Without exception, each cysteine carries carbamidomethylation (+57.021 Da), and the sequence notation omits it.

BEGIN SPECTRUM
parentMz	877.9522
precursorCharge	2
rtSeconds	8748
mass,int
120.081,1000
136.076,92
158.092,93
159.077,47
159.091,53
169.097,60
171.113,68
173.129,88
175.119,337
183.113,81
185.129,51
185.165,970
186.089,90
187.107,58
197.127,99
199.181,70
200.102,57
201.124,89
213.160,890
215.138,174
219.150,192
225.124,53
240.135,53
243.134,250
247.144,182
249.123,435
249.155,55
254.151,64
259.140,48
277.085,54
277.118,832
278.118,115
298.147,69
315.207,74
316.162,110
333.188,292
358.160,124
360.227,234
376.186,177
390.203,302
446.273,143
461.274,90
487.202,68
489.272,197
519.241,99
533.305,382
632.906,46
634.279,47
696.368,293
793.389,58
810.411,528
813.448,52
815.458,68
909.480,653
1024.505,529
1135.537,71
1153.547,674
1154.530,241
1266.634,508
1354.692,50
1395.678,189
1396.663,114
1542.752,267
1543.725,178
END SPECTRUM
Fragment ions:
mz,ion
175.119,y1
333.188,y3
446.273,y4
533.305,y5
696.368,y6
810.411,y7
909.480,y8
1024.505,y9
1153.547,y10
1266.634,y11
1395.678,y12
1542.752,y13
213.160,b2
360.227,b3
489.272,b4
158.092,y1-NH3
259.140,y2-NH3
316.162,y3-NH3
793.389,y7-NH3
1135.537,y10-H2O
185.165,a2
461.274,a4
159.077,internal-GT
171.113,internal-IG
173.129,internal-SI-CO
183.113,internal-SI-H2O
201.124,internal-SI
215.138,internal-EL-CO
219.150,internal-VF-CO
225.124,internal-EL-H2O
243.134,internal-EL
247.144,internal-VF
249.123,internal-FE-CO
277.118,internal-FE
358.160,internal-LED
376.186,internal-VFE
390.203,internal-FEL
487.202,internal-ELED
519.241,internal-FELE
120.081,immonium F
136.076,immonium Y
Rank 1: IVFELEDVNYSIGTR - firm
PTMs: none
Monoisotopic mass: 1753.8887 Da
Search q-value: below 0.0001
From protein: ATP-binding protein Uup (uup, B4EVC7)

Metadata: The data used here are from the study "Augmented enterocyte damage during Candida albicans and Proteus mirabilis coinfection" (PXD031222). Organisms in this study: Candida albicans and Proteus mirabilis HI4320. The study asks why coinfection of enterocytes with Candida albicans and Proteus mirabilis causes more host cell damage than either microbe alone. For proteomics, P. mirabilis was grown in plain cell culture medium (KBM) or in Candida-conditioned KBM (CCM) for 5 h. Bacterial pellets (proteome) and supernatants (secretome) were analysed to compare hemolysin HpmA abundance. Recorded for this sample: strain: HI4320; medium: KBM cell culture medium; treatment: none (unconditioned medium); time: 5 h. Protein cleavage by trypsin. Analysis was carried out on Q Exactive HF.